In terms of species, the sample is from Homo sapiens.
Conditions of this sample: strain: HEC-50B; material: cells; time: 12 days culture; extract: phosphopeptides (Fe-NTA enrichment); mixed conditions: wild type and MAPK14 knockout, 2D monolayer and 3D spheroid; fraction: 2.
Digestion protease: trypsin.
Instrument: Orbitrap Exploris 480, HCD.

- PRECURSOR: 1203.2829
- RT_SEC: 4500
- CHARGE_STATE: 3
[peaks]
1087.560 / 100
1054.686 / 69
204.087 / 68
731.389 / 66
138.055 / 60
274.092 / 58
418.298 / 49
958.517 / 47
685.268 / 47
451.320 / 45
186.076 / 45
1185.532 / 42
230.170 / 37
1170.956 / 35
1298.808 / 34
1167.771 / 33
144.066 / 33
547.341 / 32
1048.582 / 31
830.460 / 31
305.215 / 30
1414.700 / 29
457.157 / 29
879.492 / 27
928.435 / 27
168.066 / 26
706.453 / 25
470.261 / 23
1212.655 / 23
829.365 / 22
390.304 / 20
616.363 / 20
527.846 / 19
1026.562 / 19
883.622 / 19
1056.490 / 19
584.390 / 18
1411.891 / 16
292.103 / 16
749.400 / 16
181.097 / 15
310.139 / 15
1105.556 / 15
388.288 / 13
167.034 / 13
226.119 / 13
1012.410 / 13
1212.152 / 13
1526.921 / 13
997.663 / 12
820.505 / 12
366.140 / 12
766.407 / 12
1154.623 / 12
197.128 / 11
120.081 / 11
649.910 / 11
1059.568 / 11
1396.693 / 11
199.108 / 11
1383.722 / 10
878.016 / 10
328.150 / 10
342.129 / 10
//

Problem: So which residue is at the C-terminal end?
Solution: Lysine, K.

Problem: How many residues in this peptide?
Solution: The peptide has 23 residues.

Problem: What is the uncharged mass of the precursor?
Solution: 3606.827 Da, which is the difference m/z − 1.00728 multiplied by 3.

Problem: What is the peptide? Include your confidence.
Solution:
* [TMTpro]-IES[Phospho]DVQEPTEPEDDLDIMLGNK[TMTpro]K[TMTpro] | confident

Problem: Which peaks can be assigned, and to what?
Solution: 181.097 internal-PT-H2O, 199.108 internal-PT, 305.215 intact tag, 310.139 internal-EPT-H2O, 328.150 internal-EPT, 342.129 internal-PED, 390.304 a1, 418.298 b1, 451.320 y1, 457.157 internal-PEDD, 527.846 y4^2, 547.341 b2, 584.390 y5^2, 616.363 b3-H3PO4, 649.910 y6^2, 685.268 internal-PEDDLD, 706.453 y7^2, 731.389 b4-H3PO4, 820.505 y9^2, 829.365 b4, 830.460 b5-H3PO4, 878.016 y10^2, 883.622 y2, 928.435 b5, 958.517 b6-H3PO4, 997.663 y3, 1048.582 y13^2, 1054.686 y4, 1056.490 b6, 1087.560 b7-H3PO4, 1154.623 y15-H2O^2, 1167.771 y5, 1185.532 b7, 1212.152 y16^2, 1212.655 y16^2 iso1, 1298.808 y6, 1411.891 y7, 1414.700 b10-H3PO4, 1526.921 y8

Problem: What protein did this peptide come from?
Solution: Eukaryotic translation initiation factor 2 subunit 2 (EIF2S2, P20042), residues 103 to 125.

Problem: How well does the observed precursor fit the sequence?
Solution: Error in ppm: +2.0 (calculated m/z 1203.2805).

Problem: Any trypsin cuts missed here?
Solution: The chain stayed uncut after K22, which makes 1.

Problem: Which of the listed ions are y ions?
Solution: y1, y2, y3, y4, y5, y6, y7, y8, y9, y10, y13 and y16.